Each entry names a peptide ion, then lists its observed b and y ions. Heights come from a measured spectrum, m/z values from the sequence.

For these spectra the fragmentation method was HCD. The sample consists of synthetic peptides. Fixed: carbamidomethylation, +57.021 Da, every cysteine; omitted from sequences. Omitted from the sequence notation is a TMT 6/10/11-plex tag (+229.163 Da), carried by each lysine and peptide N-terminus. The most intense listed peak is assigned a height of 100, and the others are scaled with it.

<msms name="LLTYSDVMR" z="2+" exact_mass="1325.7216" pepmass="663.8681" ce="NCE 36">
<moz>175.119 306.159 343.254 405.228 456.338 520.255 557.386 607.287 720.449 770.350 807.481 871.398 922.508 984.482 1021.577 1152.617</moz>
<y>74 7 58 100 29 4 23 5 10 7 5 13 57 19 11 6</y>
<annotation>"y1" "y2" "b1" "y3" "b2" "y4" "b3" "y5" "b4" "y6" "b5" "y7" "b6" "y8" "b7" "b8"</annotation>
</msms>

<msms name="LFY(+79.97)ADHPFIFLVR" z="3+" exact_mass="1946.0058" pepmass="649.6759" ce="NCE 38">
<moz>175.119 274.187 343.254 387.271 446.276 490.323 528.741 534.340 647.424 650.802 707.344 733.352 780.878 794.492 804.389 891.545 919.416 1056.475</moz>
<y>40 4 20 7 11 17 30 30 38 11 7 15 5 41 10 100 74 12</y>
<annotation>"y1" "y2" "b1" "y3" "y7++" "b2" "b6++" "y4" "y5" "b8++" "b9++" "b3" "b10++" "y6" "b4" "y7" "b5" "b6"</annotation>
</msms>

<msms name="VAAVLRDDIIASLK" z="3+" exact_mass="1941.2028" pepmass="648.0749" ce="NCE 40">
<moz>329.239 376.276 400.276 420.287 471.313 477.800 489.360 535.314 570.381 576.392 591.856 630.380 647.429 683.465 683.916 686.922 727.432 736.456 760.513 771.974 783.974 807.493 873.597 954.593 988.624 1069.620 1103.651 1182.704 1295.788 1366.826 1453.858 1566.942 1613.979</moz>
<y>22 39 13 7 25 17 16 100 43 36 11 2 49 17 10 2 11 2 23 4 2 18 26 2 5 9 6 4 3 3 2 1 2</y>
<annotation>"b1" "y1" "b2" "b6++" "b3" "b7++" "y2" "b8++" "b4" "y3" "b9++" "y9++" "y4" "b5" "b11++" "y10++" "b12++" "y11++" "y5" "y12++" "b13++" "y13++" "y6" "b7" "y7" "b8" "y8" "b9" "b10" "b11" "b12" "b13" "y13"</annotation>
</msms>

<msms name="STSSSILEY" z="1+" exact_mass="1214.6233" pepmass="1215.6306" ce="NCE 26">
<moz>317.202 418.250 505.282 592.314 679.346 792.430 899.436 905.514 1034.557</moz>
<y>5 7 7 12 32 73 2 73 100</y>
<annotation>"b1" "b2" "b3" "b4" "b5" "b6" "y8" "b7" "b8"</annotation>
</msms>

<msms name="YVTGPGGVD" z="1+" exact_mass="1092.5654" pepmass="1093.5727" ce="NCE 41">
<moz>347.156 393.234 444.209 492.302 501.230 593.350 650.371 804.445 861.467</moz>
<y>1 100 4 41 1 18 11 4 4</y>
<annotation>"y4" "b1" "y5" "b2" "y6" "b3" "b4" "b6" "b7"</annotation>
</msms>

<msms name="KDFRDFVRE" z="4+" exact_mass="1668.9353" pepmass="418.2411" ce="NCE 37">
<moz>148.060 294.218 304.162 335.880 351.731 374.222 403.230 411.217 423.245 425.265 456.268 484.751 550.298 665.325</moz>
<y>3 6 5 3 100 13 9 4 3 6 3 63 12 15</y>
<annotation>"y1" "b1++" "y2" "b4+++" "b2++" "b5+++" "y3" "y6++" "b6+++" "b3++" "b7+++" "y7++" "y4" "y5"</annotation>
</msms>

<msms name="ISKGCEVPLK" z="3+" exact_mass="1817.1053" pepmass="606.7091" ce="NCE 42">
<moz>293.710 343.254 376.276 394.276 422.786 430.286 489.360 502.802 567.323 586.413 616.857 665.384 685.481 694.920 721.926 738.436 787.544 814.524 844.566 974.554 1004.596 1031.576 1133.639 1232.707</moz>
<y>6 21 63 7 4 15 14 18 90 100 26 4 13 3 3 13 1 2 2 2 2 6 11 4</y>
<annotation>"y3++" "b1" "y1" "b3++" "b4++" "b2" "y2" "b5++" "b6++" "y3" "b7++" "b8++" "y4" "y8++" "b9++" "y9++" "b3" "y5" "b4" "y6" "b5" "y7" "b6" "b7"</annotation>
</msms>